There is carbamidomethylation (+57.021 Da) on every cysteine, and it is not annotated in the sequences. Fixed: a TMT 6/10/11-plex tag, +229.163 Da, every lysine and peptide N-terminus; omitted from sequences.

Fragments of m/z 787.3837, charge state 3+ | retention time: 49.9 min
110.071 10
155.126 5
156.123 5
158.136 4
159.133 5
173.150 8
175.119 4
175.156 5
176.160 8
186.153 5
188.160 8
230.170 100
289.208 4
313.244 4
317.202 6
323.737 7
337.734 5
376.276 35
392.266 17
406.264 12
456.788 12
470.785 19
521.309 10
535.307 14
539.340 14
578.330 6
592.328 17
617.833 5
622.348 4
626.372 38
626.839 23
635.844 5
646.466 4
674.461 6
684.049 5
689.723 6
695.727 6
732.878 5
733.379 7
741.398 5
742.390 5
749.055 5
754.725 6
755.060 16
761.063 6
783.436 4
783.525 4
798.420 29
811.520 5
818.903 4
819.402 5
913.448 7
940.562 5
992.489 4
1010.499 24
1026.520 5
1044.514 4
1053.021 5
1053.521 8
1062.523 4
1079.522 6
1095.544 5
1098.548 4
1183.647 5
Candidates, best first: {"SKHEENS(+79.97)PDGDSYK": "firm, 99%"}
Calculated mass: 2359.1302 Da
Share of listed intensity explained: 67%
Bond coverage: 13 of 13
Protein match: non-specific serine/threonine protein kinase (PF3D7_1114700, Q8IIL5)
Organism: Plasmodium falciparum
Neutral mass: 2359.129 Da
Residues the ladder does not order: none
Fragment ions:
110.071 10 immonium H
155.126 5 unknown
156.123 5 unknown
158.136 4 unknown
159.133 5 unknown
173.150 8 unknown
175.119 4 unknown
175.156 5 unknown
176.160 8 unknown
186.153 5 unknown
188.160 8 unknown
230.170 100 whole tag
289.208 4 a1
313.244 4 unknown
317.202 6 b1
323.737 7 unknown
337.734 5 b2 2+
376.276 35 y1
392.266 17 unknown
406.264 12 b3 2+
456.788 12 unknown
470.785 19 b4 2+
521.309 10 unknown
535.307 14 b5 2+
539.340 14 y2
578.330 6 unknown
592.328 17 b6 2+
617.833 5 unknown
622.348 4 unknown
626.372 38 y3
626.839 23 b7-H3PO4 2+
635.844 5 unknown
646.466 4 a2
674.461 6 b2
684.049 5 unknown
689.723 6 unknown
695.727 6 unknown
732.878 5 b9-H3PO4 2+
733.379 7 b9-H3PO4 2+ isotope
741.398 5 y4
742.390 5 unknown
749.055 5 unknown
754.725 6 prec-H3PO4 3+
755.060 16 unknown
761.063 6 unknown
783.436 4 unknown
783.525 4 a3
798.420 29 y5
811.520 5 b3
818.903 4 b11-H3PO4 2+
819.402 5 b11-H3PO4 2+ isotope
913.448 7 y6
940.562 5 b4
992.489 4 y7-H2O
1010.499 24 y7
1026.520 5 unknown
1044.514 4 unknown
1053.021 5 unknown
1053.521 8 unknown
1062.523 4 unknown
1079.522 6 y8-H3PO4
1095.544 5 unknown
1098.548 4 unknown
1183.647 5 b6

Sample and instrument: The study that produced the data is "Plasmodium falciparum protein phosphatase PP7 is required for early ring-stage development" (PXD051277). The sample was obtained from Plasmodium falciparum 3D7. Experimental condition: strain: 3D7 DiCre PP7-HA:loxP; material: schizonts (saponin-lysed parasite pellet); medium: RPMI 1640 with Albumax II in human erythrocytes; extract: SMOAC phosphopeptide enrichment, basic reversed-phase fractionation; tmt channels: vehicle (DMSO) vs rapamycin-induced PP7 disruption, 5 each; fraction: fraction 4. Proteins were digested with trypsin. How were the spectra acquired? On Orbitrap Eclipse, using HCD.